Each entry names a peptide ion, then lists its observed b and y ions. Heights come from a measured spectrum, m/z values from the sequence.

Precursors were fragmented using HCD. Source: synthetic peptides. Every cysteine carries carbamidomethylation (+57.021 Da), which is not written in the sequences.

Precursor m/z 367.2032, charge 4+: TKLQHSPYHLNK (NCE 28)
386.211|100 = y6²⁺
412.888|87 = y10³⁺
429.727|76 = y7²⁺
374.240|75 = y3
498.257|74 = y8²⁺
261.156|65 = y2
511.299|57 = y4
771.415|49 = y6
147.113|48 = y1
455.586|38 = y11³⁺
674.362|37 = y5
230.150|31 = b2
332.507|27 = y8³⁺
256.153|26 = y4²⁺
337.685|22 = y5²⁺
304.679|21 = b5²⁺
546.783|21 = b9²⁺
858.447|21 = y7
440.567|19 = b11³⁺
478.253|17 = b8²⁺
348.195|15 = b6²⁺
618.828|14 = y10²⁺
396.722|10 = b7²⁺
364.858|10 = b9³⁺
608.352|9 = b5
471.293|8 = b4
343.234|7 = b3
562.286|6 = y9²⁺
375.193|5 = y9³⁺
955.500|4 = b8
695.383|4 = b6
187.624|4 = y3²⁺
257.810|4 = y6³⁺

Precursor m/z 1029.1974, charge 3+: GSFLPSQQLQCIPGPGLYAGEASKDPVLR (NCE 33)
863.960|100 = y17²⁺
484.324|97 = y4
292.129|48 = b3
1726.912|26 = y17
1341.189|16 = y25²⁺
1305.680|16 = y12
1142.616|16 = y11
1071.579|15 = y10
175.119|13 = y1
920.502|13 = y18²⁺
786.923|10 = y15²⁺
599.351|10 = y5
1572.838|8 = y15
885.515|8 = y8
1064.546|7 = y20²⁺
815.433|7 = y16²⁺
1629.859|7 = y16
405.213|6 = b4
536.293|6 = y10²⁺
653.344|6 = y12²⁺
845.415|5 = b8
571.812|5 = y11²⁺

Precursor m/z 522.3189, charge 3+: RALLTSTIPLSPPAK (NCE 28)
709.424|100 = y7
355.216|50 = y7²⁺
743.441|40 = b7
856.525|25 = b8
412.255|16 = y4
499.287|12 = y5
612.372|5 = y6
454.314|5 = b4
555.361|5 = b5
642.393|4 = b6
278.184|3 = b5²⁺
147.113|2 = y1
411.758|2 = y8²⁺
822.508|1 = y8
315.203|1 = y3
372.224|1 = b7²⁺
1010.588|1 = y10
477.293|1 = b9²⁺
341.230|1 = b3
923.556|1 = y9

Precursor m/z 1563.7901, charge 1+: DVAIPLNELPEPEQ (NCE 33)
373.172|100 = y3
599.267|64 = y5
286.140|29 = b3
852.446|26 = b8
712.351|17 = y6
1165.573|8 = y10
399.224|8 = b4
215.103|7 = b2
965.530|5 = b9
496.277|4 = b5
147.076|3 = y1
502.214|3 = y4
276.119|2 = y2
609.361|1 = b6
723.404|1 = b7